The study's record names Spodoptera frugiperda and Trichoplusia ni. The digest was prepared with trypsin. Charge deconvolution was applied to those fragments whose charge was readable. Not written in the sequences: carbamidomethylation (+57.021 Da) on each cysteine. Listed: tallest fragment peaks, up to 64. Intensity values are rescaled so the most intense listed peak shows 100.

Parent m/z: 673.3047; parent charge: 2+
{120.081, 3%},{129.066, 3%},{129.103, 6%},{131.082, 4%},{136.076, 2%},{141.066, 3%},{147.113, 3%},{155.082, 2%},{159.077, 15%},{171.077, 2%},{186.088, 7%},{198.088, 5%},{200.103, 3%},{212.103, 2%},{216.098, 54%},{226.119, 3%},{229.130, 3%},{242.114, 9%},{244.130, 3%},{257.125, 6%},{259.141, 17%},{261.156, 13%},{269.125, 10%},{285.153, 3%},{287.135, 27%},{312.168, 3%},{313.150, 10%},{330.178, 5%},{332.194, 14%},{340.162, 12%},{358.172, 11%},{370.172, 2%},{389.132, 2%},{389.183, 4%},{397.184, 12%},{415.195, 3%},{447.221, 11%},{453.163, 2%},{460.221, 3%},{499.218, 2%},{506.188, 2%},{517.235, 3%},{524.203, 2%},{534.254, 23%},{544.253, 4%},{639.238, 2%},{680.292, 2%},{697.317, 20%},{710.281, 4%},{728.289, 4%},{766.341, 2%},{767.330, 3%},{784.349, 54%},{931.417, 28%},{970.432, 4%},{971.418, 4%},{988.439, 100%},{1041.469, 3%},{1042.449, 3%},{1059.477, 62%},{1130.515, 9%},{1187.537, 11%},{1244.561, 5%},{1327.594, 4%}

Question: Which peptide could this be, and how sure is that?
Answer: TGGAAGFSYSDANK
Match probability: 99%

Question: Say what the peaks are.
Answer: Imm-F at 120.081; int. GA at 129.066; y1-H2O at 129.103; a2 at 131.082; Imm-Y at 136.076; b2-H2O at 141.066; y1 at 147.113; b2 at 159.077; int. AN at 186.088; b3-H2O at 198.088; int. GAA at 200.103; b3 at 216.098; y2-NH3 at 244.130; int. GGAA at 257.125; a4 at 259.141; y2 at 261.156; b4-H2O at 269.125; b4 at 287.135; a5 at 330.178; y3 at 332.194; b5-H2O at 340.162; b5 at 358.172; b6-H2O at 397.184; b6 at 415.195; y4 at 447.221; int. SYSD at 453.163; y5 at 534.254; b7-H2O at 544.253; y6-NH3 at 680.292; y6 at 697.317; y7-H2O at 766.341; y7-NH3 at 767.330; y7 at 784.349; y8 at 931.417; y9-H2O at 970.432; y9-NH3 at 971.418; y9 at 988.439; y10-H2O at 1041.469; y10-NH3 at 1042.449; y10 at 1059.477; y11 at 1130.515; y12 at 1187.537; y13 at 1244.561

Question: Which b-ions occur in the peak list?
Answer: b2, b3, b4, b5 and b6.